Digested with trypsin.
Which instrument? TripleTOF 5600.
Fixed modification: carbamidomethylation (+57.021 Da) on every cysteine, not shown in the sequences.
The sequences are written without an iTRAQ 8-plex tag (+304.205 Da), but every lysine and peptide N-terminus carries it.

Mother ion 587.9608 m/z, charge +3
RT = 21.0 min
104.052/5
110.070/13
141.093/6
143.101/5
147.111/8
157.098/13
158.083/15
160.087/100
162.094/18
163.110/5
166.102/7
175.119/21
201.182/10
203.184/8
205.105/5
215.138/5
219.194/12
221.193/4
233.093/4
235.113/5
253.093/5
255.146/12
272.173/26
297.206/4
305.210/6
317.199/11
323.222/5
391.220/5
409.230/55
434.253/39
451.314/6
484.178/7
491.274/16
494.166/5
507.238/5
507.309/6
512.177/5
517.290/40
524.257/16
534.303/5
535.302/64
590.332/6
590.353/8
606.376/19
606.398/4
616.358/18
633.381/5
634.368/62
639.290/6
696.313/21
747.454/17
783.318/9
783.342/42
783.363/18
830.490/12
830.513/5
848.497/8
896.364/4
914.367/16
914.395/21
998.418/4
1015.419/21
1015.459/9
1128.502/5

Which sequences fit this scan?
ETVITMSGDDHPR
Estimated confidence: firm

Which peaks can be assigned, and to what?
175.12: y1; 272.17: y2; 409.23: y3; 524.26: y4; 639.29: y5; 696.31: y6; 783.34: y7; 914.37: y8; 1015.42: y9; 1128.50: y10; 434.25: b1; 535.30: b2; 634.37: b3; 747.45: b4; 848.50: b5; 255.15: y2-NH3; 391.22: y3-H2O; 507.24: y4-NH3; 896.36: y8-H2O; 998.42: y9-NH3; 517.29: b2-H2O; 616.36: b3-H2O; 830.49: b5-H2O; 507.31: a2; 606.38: a3; 215.14: int IT; 233.09: int TM; 253.09: int DH; 104.05: immonium M; 110.07: immonium H; 305.21: whole tag

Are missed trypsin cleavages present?
The peptide contains none.

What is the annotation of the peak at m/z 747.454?
m/z 747.454 is labelled b4, which refers to the first 4 residues (ETVI), charge 1+.